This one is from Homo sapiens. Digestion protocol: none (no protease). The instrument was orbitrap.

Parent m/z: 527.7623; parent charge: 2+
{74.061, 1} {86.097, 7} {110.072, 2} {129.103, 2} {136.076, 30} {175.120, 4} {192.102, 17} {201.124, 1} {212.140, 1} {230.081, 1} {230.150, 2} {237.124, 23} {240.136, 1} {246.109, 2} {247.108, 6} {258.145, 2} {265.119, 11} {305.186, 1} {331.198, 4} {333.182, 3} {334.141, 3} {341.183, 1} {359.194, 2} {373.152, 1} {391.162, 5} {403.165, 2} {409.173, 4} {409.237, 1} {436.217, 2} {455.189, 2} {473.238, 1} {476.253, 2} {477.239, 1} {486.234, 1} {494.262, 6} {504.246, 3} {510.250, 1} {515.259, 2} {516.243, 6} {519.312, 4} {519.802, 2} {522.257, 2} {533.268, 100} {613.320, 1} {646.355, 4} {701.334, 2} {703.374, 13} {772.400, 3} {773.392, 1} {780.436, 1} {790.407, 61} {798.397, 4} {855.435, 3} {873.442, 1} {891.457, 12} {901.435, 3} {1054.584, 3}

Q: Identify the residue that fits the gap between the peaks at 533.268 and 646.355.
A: The interval measures 113.087 and matches leucine or isoleucine (L/I), residue mass 113.084.

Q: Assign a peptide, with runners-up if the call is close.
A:
* YTSGIPSSSR: 99%

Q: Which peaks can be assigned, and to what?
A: 533.268 y5; 790.407 y8; 136.076 imm(Y); 237.124 a2; 703.374 y7; 891.457 y9; 265.119 b2; 86.097 imm(L/I); 247.108 b2-H2O; 494.262 a5; 516.243 y5-NH3; 391.162 b4-H2O; 409.173 b4; 646.355 y6; 175.120 y1; 334.141 b3-H2O; 772.400 y8-H2O; 504.246 b5-H2O; 359.194 int TSGI; 515.259 y5-H2O; 436.217 y4; 246.109 int TSG; 258.145 int SGI; 522.257 b5; 74.061 imm(T); 240.136 int SGI-H2O; 873.442 y9-H2O

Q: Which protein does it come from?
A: Nuclear envelope pore membrane protein POM 121C (POM121C, A8CG34), residues 378 to 387.

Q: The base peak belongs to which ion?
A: The peak at m/z 533.268 is y5: the last 5 residues (PSSSR), charge 1+.

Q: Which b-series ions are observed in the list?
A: b2, b4 and b5.